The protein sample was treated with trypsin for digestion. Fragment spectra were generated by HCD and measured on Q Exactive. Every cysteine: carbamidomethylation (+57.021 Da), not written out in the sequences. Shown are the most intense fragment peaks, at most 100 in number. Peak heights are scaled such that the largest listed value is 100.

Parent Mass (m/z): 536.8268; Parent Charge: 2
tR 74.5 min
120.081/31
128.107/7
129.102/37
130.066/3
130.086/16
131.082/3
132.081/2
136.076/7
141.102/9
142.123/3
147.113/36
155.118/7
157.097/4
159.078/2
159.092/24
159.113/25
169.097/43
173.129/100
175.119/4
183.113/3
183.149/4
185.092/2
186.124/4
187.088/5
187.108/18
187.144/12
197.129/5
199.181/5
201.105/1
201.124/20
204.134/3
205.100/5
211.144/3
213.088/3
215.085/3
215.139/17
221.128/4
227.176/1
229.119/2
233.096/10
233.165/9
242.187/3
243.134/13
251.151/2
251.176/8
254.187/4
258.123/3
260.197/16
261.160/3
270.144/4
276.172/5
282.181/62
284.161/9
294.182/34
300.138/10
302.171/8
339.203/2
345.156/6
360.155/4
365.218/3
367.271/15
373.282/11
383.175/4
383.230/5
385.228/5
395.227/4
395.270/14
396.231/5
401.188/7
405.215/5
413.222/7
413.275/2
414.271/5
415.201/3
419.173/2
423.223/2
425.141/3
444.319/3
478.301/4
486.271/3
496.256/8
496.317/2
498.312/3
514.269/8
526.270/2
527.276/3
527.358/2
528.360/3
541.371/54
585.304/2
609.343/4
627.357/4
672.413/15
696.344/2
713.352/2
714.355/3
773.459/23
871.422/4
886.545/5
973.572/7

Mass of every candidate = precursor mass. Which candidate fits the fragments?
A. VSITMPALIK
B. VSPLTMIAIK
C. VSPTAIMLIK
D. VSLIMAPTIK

Answer: A

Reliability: secure, 99%
Peak annotations: y1 = 147.113 | y2 = 260.197 | y3 = 373.282 | y4 = 444.319 | y5 = 541.371 | y6 = 672.413 | y7 = 773.459 | y8 = 886.545 | y9 = 973.572 | b2 = 187.108 | y1-H2O = 129.102 | y1-NH3 = 130.086 | y2-H2O = 242.187 | b2-H2O = 169.097 | b3-H2O = 282.181 | b4-H2O = 383.230 | b5-H2O = 514.269 | a2 = 159.113 | internal-SIT-H2O = 284.161 | internal-MPA = 300.138 | internal-SIT = 302.171 | internal-TMPA = 401.188 | internal-MPAL = 413.222